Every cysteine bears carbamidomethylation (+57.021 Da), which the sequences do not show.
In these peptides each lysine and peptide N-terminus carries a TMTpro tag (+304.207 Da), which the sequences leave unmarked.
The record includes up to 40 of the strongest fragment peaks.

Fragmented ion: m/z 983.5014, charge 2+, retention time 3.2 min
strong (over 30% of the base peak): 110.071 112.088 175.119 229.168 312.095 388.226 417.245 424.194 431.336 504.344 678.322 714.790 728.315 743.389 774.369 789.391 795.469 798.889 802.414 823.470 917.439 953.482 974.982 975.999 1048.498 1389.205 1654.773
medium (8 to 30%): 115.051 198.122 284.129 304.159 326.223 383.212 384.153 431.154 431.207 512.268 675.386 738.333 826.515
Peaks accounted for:
y1 +R: 175.12
y3 +NV: 388.23
y6 +REE: 802.41
y7 +D: 917.44
y13²⁺: 774.37
b5: 823.47
a2: 504.34
a5: 795.47
prec-NH3²⁺: 974.98
imm. R-NH3: 112.09
Sequence: NLGFSPEDREENVR
Assignment confidence: 90%
Other possibilities: none
Modified residues: only the fixed ones
Precursor mass error: +0.3 ppm
Share of listed intensity explained: 29%
Cleavages seen: 6 of 13
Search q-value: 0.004
Protein: Bifunctional 3'-phosphoadenosine 5'-phosphosulfate synthase 1 (PAPSS1, O43252)
Position in protein: 98-111
Organism: Homo sapiens
Precursor neutral mass: 1964.988 Da

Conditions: Source organism: Homo sapiens. Peptides were produced with trypsin as the protease. Instrument used: Orbitrap Astral. Fragmentation used: HCD.